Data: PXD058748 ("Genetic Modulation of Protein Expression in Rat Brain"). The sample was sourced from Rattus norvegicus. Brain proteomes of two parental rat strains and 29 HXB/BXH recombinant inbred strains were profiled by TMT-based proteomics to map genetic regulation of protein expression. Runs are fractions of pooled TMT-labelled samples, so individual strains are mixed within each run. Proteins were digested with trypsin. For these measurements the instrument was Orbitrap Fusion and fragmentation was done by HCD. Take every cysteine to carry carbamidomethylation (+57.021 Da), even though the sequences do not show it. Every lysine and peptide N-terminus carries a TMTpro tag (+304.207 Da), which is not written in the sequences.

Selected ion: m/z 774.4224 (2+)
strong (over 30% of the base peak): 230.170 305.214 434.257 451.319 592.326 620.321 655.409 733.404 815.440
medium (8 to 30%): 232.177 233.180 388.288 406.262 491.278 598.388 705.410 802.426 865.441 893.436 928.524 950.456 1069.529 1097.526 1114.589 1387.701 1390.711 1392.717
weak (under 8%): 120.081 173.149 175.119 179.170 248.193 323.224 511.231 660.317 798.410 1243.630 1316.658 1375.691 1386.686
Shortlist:
* EGEICGFK (99%)
Mods: only the fixed ones; Elemental formula: C56[13C]14H112N12[15N]4O20S; Theoretical neutral mass: 1546.8311 Da; Cleavages seen: 7 of 7; From protein: Calsyntenin-1 (Clstn1, A6IUB8); Residues the ladder does not order: none
Peak annotations:
- y1, 451.319
- y2, 598.388
- y3, 655.409
- y4, 815.440
- y5, 928.524
- y7, 1114.589
- b1, 434.257
- b2, 491.278
- b3, 620.321
- b4, 733.404
- b5, 893.436
- b6, 950.456
- b7, 1097.526
- y4-NH3, 798.410
- a1, 406.262
- a3, 592.326
- a4, 705.410
- a5, 865.441
- a7, 1069.529
- imm(F), 120.081
- whole tag, 305.214